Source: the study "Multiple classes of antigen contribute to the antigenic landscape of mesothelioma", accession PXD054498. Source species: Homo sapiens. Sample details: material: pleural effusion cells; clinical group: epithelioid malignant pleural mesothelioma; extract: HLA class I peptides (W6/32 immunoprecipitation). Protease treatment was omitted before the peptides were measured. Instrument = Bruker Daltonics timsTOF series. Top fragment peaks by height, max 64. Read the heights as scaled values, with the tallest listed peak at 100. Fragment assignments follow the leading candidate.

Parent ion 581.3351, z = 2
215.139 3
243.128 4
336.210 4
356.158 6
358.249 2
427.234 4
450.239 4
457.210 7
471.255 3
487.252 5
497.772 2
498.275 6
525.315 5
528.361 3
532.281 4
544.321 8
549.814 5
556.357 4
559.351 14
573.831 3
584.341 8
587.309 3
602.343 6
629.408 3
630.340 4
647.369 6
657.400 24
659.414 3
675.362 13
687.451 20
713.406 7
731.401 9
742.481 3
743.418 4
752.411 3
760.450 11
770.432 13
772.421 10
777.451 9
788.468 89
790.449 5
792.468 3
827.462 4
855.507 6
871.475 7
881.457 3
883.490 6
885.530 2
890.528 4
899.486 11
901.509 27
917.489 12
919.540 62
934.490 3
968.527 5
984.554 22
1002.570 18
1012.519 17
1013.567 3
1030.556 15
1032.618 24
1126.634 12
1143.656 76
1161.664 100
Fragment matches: a2 215.14, b2 243.13, b3-H2O 356.16, b7-H2O^2+ 450.24, b4-H2O 457.21, internal-TKKW 544.32, internal-KKWL 556.36, y4 559.35, y5 687.45, b6-H2O 713.41, b6 731.40, y6 788.47, b7-H2O 899.49, y7-H2O 901.51, b7 917.49, y7 919.54, a8 1002.57, b8-H2O 1012.52, b8-NH3 1013.57, b8 1030.56, y8 1032.62, p 1161.66
Top candidate: ELMTKKWLL
Match confidence: 0.99
Mods: none
Formula: C55H92N12O13S
Share of listed intensity explained: 58%
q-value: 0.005
Protein's organism: Homo sapiens
Residues the ladder does not order: none